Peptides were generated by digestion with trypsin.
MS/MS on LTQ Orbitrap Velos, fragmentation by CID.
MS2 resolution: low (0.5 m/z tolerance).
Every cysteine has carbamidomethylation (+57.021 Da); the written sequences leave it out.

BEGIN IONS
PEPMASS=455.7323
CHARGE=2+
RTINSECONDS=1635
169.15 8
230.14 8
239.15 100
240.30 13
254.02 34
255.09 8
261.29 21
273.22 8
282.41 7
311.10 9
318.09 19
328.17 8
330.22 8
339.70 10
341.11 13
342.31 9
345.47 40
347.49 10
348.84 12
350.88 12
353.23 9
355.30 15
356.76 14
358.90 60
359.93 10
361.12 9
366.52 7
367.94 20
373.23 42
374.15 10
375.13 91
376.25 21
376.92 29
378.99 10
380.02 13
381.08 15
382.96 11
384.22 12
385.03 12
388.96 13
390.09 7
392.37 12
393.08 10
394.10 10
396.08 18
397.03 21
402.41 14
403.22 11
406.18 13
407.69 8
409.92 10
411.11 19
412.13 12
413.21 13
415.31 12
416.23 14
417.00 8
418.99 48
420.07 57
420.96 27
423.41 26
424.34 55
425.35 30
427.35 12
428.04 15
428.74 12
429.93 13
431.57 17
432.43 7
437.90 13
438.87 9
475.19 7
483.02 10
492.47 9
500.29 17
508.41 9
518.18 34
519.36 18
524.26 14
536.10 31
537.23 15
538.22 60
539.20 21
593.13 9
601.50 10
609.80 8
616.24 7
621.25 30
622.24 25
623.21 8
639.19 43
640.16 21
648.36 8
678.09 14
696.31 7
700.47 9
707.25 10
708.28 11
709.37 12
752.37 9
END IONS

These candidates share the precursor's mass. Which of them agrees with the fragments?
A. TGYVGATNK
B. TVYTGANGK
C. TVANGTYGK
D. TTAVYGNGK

D: TTAVYGNGK. The counts of b and y ions that match are 4 for A, 5 for B, 3 for C and 8 for D.

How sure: 0.95
Matched peaks: 318.09 = y3, 375.13 = y4, 538.22 = y5, 708.28 = y7, 373.23 = b4, 536.10 = b5, 593.13 = b6, 707.25 = b7, 518.18 = b5-H2O, 374.15 = b4 M+1, 376.25 = y4 M+1, 537.23 = b5 M+1, 539.20 = y5 M+1